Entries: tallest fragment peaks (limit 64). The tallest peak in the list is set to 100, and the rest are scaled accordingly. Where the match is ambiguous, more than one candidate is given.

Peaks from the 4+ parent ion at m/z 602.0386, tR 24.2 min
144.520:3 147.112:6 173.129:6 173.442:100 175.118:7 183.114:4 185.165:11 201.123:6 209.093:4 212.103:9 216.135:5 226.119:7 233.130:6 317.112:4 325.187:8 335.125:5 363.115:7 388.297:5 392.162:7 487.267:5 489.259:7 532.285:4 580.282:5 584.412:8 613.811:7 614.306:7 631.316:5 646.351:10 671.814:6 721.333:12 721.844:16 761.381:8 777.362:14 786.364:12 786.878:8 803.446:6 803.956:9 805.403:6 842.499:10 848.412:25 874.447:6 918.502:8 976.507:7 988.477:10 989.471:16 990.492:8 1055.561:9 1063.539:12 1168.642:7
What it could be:
* NKPFM(ox)SLETDYSKSDTEQLR	0.99
Intensity explained: 31%
Protein: 2-hydroxyacyl-CoA dehydratase (CD630_17490, Q186V7)
Residues: 354-373
Species: Clostridioides difficile
Measured neutral mass: 2404.125 Da
Residues the ladder does not order: N1-F4, M5-S6, T9-D10, T16-L19
Matched peaks:
848.412,y7
721.844,y12^2
777.362,y13-18^2
1063.539,y9
786.364,y13^2
721.333,b6
646.351,y5
761.381,y6
175.118,y1
392.162,int. PFM(ox)
976.507,y8
226.119,b2-17
613.811,y10^2
487.267,b4

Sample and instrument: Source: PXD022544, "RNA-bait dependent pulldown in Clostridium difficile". The origin of the sample is Clostridioides difficile 630. Sample conditions: strain: 630; material: cell lysate; extract: RNA-bait pull-down eluate (streptavidin beads). Peptides were produced with trypsin as the protease. MS instrument: Orbitrap Fusion | fragmentation: HCD.